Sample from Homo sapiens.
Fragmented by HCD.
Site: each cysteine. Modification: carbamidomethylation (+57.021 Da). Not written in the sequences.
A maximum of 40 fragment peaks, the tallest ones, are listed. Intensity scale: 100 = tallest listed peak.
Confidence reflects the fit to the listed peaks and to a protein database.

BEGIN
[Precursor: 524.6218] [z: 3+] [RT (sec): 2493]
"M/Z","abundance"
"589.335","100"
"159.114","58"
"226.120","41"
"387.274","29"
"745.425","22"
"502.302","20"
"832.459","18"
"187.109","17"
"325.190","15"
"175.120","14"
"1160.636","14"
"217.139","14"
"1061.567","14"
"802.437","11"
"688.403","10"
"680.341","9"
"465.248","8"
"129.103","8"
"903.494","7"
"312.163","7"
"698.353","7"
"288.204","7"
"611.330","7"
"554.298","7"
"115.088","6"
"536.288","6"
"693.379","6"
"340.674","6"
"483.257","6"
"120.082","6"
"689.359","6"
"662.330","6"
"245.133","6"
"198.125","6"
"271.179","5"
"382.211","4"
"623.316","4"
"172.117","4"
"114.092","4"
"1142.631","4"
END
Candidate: SVPQVGTASGVSDVLR
Confidence in the match: confident
Also possible: none
PTMs: none
Mass error: +7.7 ppm
Matched intensity: 77%
Bond coverage: 12 of 15
Protein's organism: Homo sapiens
Order taken from the database: S1-V2, P3-Q4, G6-T7
Assigned peaks: 175.120 (y1); 288.204 (y2); 387.274 (y3); 502.302 (y4); 589.335 (y5); 688.403 (y6); 745.425 (y7); 832.459 (y8); 903.494 (y9); 1061.567 (y11); 1160.636 (y12); 693.379 (y14^2); 187.109 (b2); 271.179 (y2-NH3); 1142.631 (y12-H2O); 159.114 (a2); 198.125 (int. PQ-CO); 226.120 (int. PQ); 325.190 (int. VPQ); 382.211 (int. PQVG); 483.257 (int. PQVGT); 554.298 (int. PQVGTA)